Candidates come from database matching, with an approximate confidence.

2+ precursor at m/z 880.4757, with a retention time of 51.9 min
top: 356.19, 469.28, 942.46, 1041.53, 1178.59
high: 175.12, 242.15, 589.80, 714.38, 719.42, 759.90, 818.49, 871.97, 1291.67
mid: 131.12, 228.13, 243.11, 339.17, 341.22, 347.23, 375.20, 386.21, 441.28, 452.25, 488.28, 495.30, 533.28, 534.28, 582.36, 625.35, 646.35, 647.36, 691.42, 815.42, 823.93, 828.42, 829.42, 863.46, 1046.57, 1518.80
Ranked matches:
- IQNLLHVNNPELAER - 0.99
Theoretical neutral mass: 1758.9377 Da
Precursor mass error: -0.5 ppm
Matched intensity: 88%
Cleavages seen: 12 of 14
Protein match: Eukaryotic initiation factor 2 beta subunit (EIF2beta, D7G233)
Location: 81-95
Protein's organism: Ectocarpus siliculosus
Observed mass: 1758.937 Da
Stretches of unproven order: P10-E11, A13-E14
What each peak is: 1178.59 y10, 356.19 b3, 942.46 y8, 1041.53 y9, 469.28 b4, 242.15 b2, 1291.67 y11, 714.38 y6, 589.80 y10^2, 719.42 b6, 175.12 y1, 871.97 prec-NH3^2, 759.90 y13^2, 818.49 b7, 441.28 a4, 828.42 y7, 488.28 y4, 815.42 y14-NH3^2, 1518.80 y13, 582.36 b5, 646.35 y11^2, 341.22 internal-NLL, 691.42 a6, 375.20 y3, 1046.57 b9, 228.13 internal-NL, 243.11 internal-QN, 823.93 y14^2, 339.17 b3-NH3, 452.25 b4-NH3

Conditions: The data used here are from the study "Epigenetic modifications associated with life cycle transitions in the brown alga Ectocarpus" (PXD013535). The analysed material came from Ectocarpus siliculosus. The sample: strain: Ec32; material: histones from isolated nuclei; extract: acid-extracted histones, SDS-PAGE gel band, protease digest. Proteins were digested with trypsin. Fragmentation: HCD; instrument: Q Exactive HF-X.